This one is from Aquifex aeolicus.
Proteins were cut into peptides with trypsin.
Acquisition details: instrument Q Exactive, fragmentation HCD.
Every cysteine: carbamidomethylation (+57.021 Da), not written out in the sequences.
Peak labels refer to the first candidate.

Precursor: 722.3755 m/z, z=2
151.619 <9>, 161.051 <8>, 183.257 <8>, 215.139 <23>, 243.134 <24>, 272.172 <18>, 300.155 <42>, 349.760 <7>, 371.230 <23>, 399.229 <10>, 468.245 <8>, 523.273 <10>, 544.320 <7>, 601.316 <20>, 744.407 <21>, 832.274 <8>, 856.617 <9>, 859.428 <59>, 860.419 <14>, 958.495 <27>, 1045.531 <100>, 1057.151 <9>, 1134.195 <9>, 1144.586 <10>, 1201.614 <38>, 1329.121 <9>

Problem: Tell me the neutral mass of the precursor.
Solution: Applying (m/z − 1.00728) × 2 yields 1442.736 Da.

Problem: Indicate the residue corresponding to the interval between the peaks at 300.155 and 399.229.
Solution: The difference is 99.074, which corresponds to valine (V), residue mass 99.068.

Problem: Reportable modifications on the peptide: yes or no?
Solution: None.

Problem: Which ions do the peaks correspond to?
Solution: y10 (1045.531) | y8 (859.428) | b3 (300.155) | y12 (1201.614) | y9 (958.495) | b2 (243.134) | a4 (371.230) | a2 (215.139) | y7 (744.407) | y12(2+) (601.316) | y2 (272.172) | b4 (399.229) | y10(2+) (523.273) | y11 (1144.586) | b5-18 (468.245) | y5 (544.320)

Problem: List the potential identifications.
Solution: IEGVSVDAESGKPR 99%

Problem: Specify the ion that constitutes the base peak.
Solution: Ion: y10. m/z: 1045.531. Corresponds to the last 10 residues (SVDAESGKPR), charge 1+.